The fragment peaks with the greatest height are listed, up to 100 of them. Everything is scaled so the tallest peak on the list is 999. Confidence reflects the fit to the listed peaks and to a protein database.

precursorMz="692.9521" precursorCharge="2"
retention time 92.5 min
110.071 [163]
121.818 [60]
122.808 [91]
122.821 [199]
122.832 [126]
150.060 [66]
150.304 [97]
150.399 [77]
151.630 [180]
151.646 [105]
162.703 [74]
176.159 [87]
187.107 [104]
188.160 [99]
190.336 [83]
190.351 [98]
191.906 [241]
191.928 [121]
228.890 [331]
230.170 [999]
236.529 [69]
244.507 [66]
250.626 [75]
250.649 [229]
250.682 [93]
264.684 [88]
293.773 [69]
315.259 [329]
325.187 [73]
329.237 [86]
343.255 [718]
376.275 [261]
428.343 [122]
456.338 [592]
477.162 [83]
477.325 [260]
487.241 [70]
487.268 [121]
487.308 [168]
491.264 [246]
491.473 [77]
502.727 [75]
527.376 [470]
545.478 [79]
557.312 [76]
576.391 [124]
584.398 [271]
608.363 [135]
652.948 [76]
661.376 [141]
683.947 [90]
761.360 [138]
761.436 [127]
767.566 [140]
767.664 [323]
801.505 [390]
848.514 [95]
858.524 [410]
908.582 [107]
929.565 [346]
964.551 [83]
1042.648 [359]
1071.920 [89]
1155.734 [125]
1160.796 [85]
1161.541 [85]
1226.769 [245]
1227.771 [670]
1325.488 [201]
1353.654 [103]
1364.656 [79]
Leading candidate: (+229.16)-LIAGPGAVTK(+229.16), 0.99
Calculated mass: 1383.8855 Da; Matched intensity: 45%; Residues the ladder does not order: P5-A7
Fragment matches:
- tag ion, 230.170
- a1, 315.259
- int PGAV, 325.187
- b1, 343.255
- y1, 376.275
- a2, 428.343
- b2, 456.338
- y2, 477.325
- b3, 527.376
- y3, 576.391
- b4, 584.398
- precursor-H2O++, 683.947
- y6, 801.505
- y7, 858.524
- b8, 908.582
- y8, 929.565
- y9, 1042.648

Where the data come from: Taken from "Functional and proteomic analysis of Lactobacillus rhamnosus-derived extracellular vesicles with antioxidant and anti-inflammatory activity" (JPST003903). Species: Lacticaseibacillus rhamnosus. Experimental condition: strain: BS-Pro-8 (KCTC 15876BP); material: bacterial vesicles (extracellular vesicles and cell-derived vesicles, pooled); method: TMT 6-plex, nano-LC C18, Orbitrap Exploris 480; tmt channels: extracellular vesicles and cell-derived vesicles. Digestion of the proteins employed trypsin. Fragmentation was done with HCD.